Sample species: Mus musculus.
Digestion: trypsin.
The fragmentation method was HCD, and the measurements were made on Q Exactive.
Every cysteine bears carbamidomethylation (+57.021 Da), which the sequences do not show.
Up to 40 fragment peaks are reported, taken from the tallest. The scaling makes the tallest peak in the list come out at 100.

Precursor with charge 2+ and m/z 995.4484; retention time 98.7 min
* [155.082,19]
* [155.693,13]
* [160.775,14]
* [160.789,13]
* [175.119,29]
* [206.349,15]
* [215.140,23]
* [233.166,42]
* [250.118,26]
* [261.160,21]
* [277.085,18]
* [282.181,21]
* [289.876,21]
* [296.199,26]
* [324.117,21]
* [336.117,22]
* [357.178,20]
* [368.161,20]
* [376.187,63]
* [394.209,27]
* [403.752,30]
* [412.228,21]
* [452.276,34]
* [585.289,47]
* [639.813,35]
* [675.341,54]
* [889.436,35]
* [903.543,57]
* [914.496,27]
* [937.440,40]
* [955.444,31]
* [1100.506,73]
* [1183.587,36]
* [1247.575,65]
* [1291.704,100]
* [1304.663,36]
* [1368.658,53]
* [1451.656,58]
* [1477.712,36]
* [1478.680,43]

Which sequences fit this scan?
FLDYGFFYFDGSEVQR 90%

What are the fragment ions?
[(1100.51, "y9"), (1247.58, "y10"), (376.19, "b3"), (1451.66, "y12"), (675.34, "y6"), (233.17, "a2"), (937.44, "y8"), (175.12, "y1"), (336.12, "int. DYG"), (261.16, "b2"), (357.18, "int. EVQ"), (368.16, "int. YGF")]

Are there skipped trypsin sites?
The peptide contains none.

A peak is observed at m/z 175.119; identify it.
It is y1 at m/z 175.119: the last residue (R), charge 1+.

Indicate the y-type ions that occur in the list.
y1, y6, y8, y9, y10 and y12.